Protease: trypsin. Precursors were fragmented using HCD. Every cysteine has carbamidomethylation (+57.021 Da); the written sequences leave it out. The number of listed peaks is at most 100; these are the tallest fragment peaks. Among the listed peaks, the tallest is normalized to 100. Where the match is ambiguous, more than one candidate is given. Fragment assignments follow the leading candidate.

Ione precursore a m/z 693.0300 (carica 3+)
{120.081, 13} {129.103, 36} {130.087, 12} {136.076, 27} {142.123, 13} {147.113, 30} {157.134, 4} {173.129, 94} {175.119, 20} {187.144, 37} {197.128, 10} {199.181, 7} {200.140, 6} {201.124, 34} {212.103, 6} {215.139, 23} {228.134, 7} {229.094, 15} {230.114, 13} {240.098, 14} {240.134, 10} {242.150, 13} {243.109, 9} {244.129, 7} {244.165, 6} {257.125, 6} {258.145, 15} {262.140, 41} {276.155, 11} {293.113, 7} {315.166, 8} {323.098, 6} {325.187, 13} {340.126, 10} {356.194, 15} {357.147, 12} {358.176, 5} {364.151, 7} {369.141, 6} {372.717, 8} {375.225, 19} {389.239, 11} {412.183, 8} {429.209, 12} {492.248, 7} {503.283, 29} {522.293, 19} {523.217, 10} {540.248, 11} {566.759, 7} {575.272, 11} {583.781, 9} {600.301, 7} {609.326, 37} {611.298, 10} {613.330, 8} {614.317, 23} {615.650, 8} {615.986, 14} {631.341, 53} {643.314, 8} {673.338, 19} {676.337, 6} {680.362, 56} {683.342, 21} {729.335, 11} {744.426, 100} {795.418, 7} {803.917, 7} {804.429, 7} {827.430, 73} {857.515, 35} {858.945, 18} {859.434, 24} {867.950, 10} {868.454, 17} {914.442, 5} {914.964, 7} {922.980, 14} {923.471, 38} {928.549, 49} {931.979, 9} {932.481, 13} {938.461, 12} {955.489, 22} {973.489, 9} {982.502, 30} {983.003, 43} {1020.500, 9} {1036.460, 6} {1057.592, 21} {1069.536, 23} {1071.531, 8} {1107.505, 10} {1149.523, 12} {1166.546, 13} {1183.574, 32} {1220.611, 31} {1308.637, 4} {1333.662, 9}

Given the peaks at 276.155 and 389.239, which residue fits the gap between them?
The interval measures 113.084 and matches leucine or isoleucine (L/I), residue mass 113.084.

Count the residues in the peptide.
Number of residues: 17.

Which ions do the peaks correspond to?
y1+ +K 147.113, y2+ +E 276.155, y3+ +L 389.239, y4+ +N 503.283, y5+ +Q 631.341, y6+ +I 744.426, y6++ 372.717, y7+ +I 857.515, y8+ +A 928.549, y9+ +E 1057.592, y13++ 803.917, y14++ +Q 867.950, y15++ +Q 931.979, y16++ +T 982.502, b2+ +IT 215.139, b5+ +QQE 600.301, b6+ +E 729.335, b8+ +KY 1020.500, b9++ +E 575.272, b11+ +AI 1333.662, y1-H2O+ 129.103, y1-NH3+ 130.087, y2-H2O+ 258.145, y5-H2O+ 613.330, y5-NH3+ 614.317, y14-H2O++ 858.945, y14-NH3++ 859.434, y15-H2O++ 922.980, y15-NH3++ 923.471, y16-H2O++ 973.489, b2-H2O+ 197.128, b3-H2O+ 325.187, b9-NH3++ 566.759, a2+ 187.144, int NL-CO 200.140, int TQ-H2O 212.103, int NL 228.134, int TQ 230.114, int IQ 242.150, int QN 243.109, int QQ 257.125, int YE 293.113, int IQN 356.194, int YEA 364.151, int KYEA 492.248, immonium Y 136.076, y14++ M+1 868.454, y15++ M+1 932.481, y16++ M+1 983.003

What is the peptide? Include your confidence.
  ITQQEEKYEAIIQNLEK	very strong

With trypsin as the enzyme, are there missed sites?
1 altogether: after K7.

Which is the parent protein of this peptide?
RB1-inducible coiled-coil protein 1 (RB1CC1, Q8TDY2), residues 1198 to 1214.